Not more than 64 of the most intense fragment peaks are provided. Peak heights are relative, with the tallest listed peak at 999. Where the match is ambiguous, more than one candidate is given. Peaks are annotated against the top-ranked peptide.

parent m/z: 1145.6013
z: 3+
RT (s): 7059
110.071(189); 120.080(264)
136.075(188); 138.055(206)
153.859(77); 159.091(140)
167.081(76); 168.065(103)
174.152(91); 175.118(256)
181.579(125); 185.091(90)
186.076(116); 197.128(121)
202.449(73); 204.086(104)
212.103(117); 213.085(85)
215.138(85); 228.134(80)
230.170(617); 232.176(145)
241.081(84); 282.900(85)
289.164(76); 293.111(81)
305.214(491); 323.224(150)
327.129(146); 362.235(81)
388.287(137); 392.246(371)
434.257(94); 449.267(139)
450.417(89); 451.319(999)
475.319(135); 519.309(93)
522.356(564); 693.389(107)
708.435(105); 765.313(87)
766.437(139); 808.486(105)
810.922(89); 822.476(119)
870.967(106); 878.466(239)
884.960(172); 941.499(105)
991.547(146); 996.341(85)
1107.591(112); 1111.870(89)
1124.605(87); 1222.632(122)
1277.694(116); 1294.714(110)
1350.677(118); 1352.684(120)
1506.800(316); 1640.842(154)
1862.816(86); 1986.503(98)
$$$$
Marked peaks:
- 120.080: immonium F
- 159.091: immonium W
- 305.214: intact tag
- 327.129: PDN internal
- 392.246: b1
- 449.267: b2
- 451.319: y1
- 522.356: y2
- 693.389: b4
- 708.435: y3
- 810.922: b12++
- 822.476: y4
- 878.466: b6
- 991.547: b7
- 1277.694: b9-NH3
- 1294.714: b9
- 1506.800: b11
ID: (+304.21)-SGPFGQLFRPDNFIFGQTGAGNNWAK(+304.21) (99%)
PTMs: a TMTpro tag on the N-terminus and a TMTpro tag on K26 | Calculated mass: 3433.7817 Da | Bonds covered: 12 of 25 | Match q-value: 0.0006 | Protein: Tubulin beta-6 chain (Tubb6, Q922F4) | Organism: Mus musculus | Measured neutral mass: 3433.782 Da

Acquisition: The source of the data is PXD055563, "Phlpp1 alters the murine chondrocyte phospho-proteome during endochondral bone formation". Biological source: Mus musculus. The enzyme used for digestion was trypsin. The instrument in this experiment was Orbitrap Fusion Lumos.